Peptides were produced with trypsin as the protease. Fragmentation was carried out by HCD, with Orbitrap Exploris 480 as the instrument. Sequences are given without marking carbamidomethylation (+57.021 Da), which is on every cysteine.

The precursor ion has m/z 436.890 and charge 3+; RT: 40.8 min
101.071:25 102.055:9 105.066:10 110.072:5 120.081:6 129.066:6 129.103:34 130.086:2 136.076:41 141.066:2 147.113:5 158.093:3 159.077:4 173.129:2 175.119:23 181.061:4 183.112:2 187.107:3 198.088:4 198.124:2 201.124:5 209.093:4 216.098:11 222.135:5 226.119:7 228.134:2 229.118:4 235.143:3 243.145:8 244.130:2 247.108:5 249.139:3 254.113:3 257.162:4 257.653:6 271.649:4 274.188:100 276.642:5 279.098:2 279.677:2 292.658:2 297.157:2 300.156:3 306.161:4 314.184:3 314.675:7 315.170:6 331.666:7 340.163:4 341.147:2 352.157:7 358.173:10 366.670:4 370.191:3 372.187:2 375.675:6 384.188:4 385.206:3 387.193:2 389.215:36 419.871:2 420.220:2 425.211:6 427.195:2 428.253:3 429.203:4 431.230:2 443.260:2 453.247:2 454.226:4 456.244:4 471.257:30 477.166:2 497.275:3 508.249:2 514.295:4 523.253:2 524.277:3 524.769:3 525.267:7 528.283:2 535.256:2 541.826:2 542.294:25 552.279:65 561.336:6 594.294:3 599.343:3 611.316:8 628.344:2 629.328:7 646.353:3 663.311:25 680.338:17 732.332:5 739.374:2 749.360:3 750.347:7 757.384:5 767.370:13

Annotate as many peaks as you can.
m/z 101.071: imm Q
m/z 136.076: imm Y
m/z 141.066: int AS-H2O
m/z 158.093: y1-NH3
m/z 159.077: int AS
m/z 175.119: y1
m/z 198.088: int SQ-H2O
m/z 201.124: int DL-CO
m/z 216.098: int SQ
m/z 226.119: b2-NH3
m/z 229.118: int DL
m/z 243.145: b2
m/z 244.130: int KD
m/z 257.162: y2-NH3
m/z 271.649: b5^2
m/z 274.188: y2
m/z 276.642: y4^2
m/z 279.098: int YD
m/z 300.156: int DLA
m/z 306.161: b6-H2O^2
m/z 315.170: b6^2
m/z 331.666: y5-H2O^2
m/z 340.163: b3-H2O
m/z 341.147: b3-NH3
m/z 358.173: b3
m/z 370.191: b7-H2O^2
m/z 372.187: y3-NH3
m/z 375.675: y6-NH3^2
m/z 384.188: y6^2
m/z 389.215: y3
m/z 428.253: int KDLA
m/z 443.260: a4
m/z 453.247: b4-H2O
m/z 454.226: b4-NH3
m/z 471.257: b4
m/z 514.295: a5
m/z 525.267: b5-NH3
m/z 535.256: y4-NH3
m/z 542.294: b5
m/z 552.279: y4
m/z 611.316: b6-H2O
m/z 629.328: b6
m/z 663.311: y5-NH3
m/z 680.338: y5
m/z 739.374: b7-H2O
m/z 749.360: y6-H2O
m/z 750.347: y6-NH3
m/z 757.384: b7
m/z 767.370: y6

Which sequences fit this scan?
NKDLASQYDVR (confidence 98%)